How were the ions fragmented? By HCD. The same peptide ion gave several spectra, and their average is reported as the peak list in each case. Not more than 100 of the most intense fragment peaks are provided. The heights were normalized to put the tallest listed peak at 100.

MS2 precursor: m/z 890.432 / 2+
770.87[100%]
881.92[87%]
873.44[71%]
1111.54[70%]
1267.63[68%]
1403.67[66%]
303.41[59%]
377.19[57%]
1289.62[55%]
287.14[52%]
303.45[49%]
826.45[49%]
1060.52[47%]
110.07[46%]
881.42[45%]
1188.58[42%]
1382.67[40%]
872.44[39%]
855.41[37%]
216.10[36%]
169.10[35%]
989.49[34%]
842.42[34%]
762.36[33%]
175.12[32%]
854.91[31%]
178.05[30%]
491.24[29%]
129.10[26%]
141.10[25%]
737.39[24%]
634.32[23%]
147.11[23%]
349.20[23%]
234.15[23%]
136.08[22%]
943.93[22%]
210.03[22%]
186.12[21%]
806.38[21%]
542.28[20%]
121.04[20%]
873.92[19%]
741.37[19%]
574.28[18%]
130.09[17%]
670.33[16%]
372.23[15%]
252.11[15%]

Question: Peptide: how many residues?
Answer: Length: 16 residues.

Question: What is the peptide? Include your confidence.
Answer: APAHNTQAFTAQGFYR, probability 99%

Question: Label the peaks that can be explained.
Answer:
| m/z | ion |
|---|---|
| 110.07 | immonium H |
| 136.08 | immonium Y |
| 141.10 | a(2) |
| 169.10 | b(2) |
| 175.12 | y(1) |
| 216.10 | internal NT |
| 252.11 | internal HN |
| 349.20 | a(4) |
| 377.19 | b(4) |
| 491.24 | b(5) |
| 542.28 | y(4) |
| 670.33 | y(5) |
| 741.37 | y(6) |
| 762.36 | y(13)-NH3^2+ |
| 770.87 | y(13)^2+ |
| 806.38 | y(14)^2+ |
| 842.42 | y(7) |
| 854.91 | y(15)^2+ |
| 855.41 | y(15)^2+ iso1 |
| 881.42 | precursor-H2O^2+ |
| 881.92 | precursor-NH3^2+ |
| 989.49 | y(8) |
| 1060.52 | y(9) |
| 1188.58 | y(10) |
| 1289.62 | y(11) |
| 1403.67 | y(12) |

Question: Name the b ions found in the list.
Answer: b2, b4 and b5.

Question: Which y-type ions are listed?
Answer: y1, y4, y5, y6, y7, y8, y9, y10, y11, y12, y13, y14 and y15.

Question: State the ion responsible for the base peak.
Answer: The peak at m/z 770.87 comes from y(13)^2+, that is, the last 13 residues (HNTQAFTAQGFYR), charge 2+.